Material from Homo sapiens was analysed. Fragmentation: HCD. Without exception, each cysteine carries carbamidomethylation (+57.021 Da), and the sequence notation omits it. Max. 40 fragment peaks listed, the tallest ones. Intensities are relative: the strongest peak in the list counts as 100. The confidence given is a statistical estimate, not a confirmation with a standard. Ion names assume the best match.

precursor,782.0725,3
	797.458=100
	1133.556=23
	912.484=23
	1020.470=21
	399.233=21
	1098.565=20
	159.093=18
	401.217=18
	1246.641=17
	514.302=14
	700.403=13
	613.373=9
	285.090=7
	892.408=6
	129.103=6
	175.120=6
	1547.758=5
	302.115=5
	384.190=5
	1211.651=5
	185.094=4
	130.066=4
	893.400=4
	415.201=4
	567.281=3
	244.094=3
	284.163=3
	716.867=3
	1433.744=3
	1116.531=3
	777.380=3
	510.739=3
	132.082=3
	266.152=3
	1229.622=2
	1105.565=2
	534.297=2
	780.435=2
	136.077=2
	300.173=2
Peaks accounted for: 175.120 is y1 +R, 401.217 is y3 +PE, 514.302 is y4 +L, 613.373 is y5 +V, 700.403 is y6 +S, 797.458 is y7 +P, 399.233 is y7++, 912.484 is y8 +D, 1098.565 is y9 +W, 1211.651 is y10 +L, 534.297 is b4, 777.380 is b6 +NE, 892.408 is b7 +D, 1020.470 is b8 +Q, 510.739 is b8++, 1133.556 is b9 +L, 567.281 is b9++, 1246.641 is b10 +L, 716.867 is b11++ +W, 1547.758 is b12 +D, 384.190 is y3-NH3, 780.435 is y7-NH3, 1116.531 is b9-NH3, 1229.622 is b10-NH3, 1105.565 is a9, 185.094 is int PS, 244.094 is int EN, 266.152 is int PSV-H2O, 284.163 is int PSV, 300.173 is int LW, 302.115 is int WD, 415.201 is int LWD, 136.077 is imm(Y), 159.093 is imm(W)
Candidate: KIYENEDQLLWDPSVLPER
How sure: very high, 99%
Other possibilities: none in contention
Modified residues: none; Elemental formula: C106H162N26O34; Monoisotopic mass: 2343.1747 Da; Precursor error: +8.9 ppm; Explained intensity: 93%; Backbone bonds with an ion: 13 of 18; Protein match: Mesoderm induction early response protein 2 (MIER2, Q8N344); Position in protein: 218-236; Protein's organism: Homo sapiens; Order not shown by the fragments: K1-E4, N5-E6, P17-E18